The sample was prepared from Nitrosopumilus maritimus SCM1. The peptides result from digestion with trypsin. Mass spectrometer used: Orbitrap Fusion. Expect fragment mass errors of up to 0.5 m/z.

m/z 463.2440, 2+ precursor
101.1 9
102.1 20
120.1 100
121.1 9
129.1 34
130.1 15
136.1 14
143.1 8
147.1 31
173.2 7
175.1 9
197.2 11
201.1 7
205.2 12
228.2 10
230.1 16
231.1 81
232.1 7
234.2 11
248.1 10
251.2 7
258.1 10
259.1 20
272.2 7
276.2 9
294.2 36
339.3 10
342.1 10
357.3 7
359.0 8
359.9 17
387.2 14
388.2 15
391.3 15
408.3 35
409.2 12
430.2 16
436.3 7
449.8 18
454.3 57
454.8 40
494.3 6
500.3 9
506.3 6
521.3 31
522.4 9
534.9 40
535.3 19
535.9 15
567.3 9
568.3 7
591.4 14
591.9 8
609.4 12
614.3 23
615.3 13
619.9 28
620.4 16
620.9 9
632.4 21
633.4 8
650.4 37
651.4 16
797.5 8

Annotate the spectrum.
  101.1 a1+
  120.1 F immonium
  129.1 y1-H2O+
  147.1 y1+
  248.1 a2+
  258.1 b2-H2O+
  259.1 b2-NH3+
  276.2 b2+ or y2-H2O+
  294.2 y2+
  387.2 b3-H2O+
  388.2 b3-NH3+
  391.3 y3-NH3+
  408.3 y3+
  409.2 y3+ 13C
  454.3 parent-H2O++
  500.3 b4-H2O+
  521.3 y4+
  522.4 y4+ 13C
  614.3 b5-H2O+
  632.4 b5+ or y5-H2O+
  650.4 y5+
  651.4 y5+ 13C
  797.5 y6+

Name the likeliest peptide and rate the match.
QFEINFK [99%]

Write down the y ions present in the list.
y1, y2, y3, y4, y5 and y6.

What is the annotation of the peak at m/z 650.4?
That's y5+ at m/z 650.4, in other words the last 5 residues (EINFK), charge 1+.

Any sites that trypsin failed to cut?
The peptide contains none.

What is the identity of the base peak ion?
Ion: F immonium. m/z: 120.1. Corresponds to the immonium ion of phenylalanine.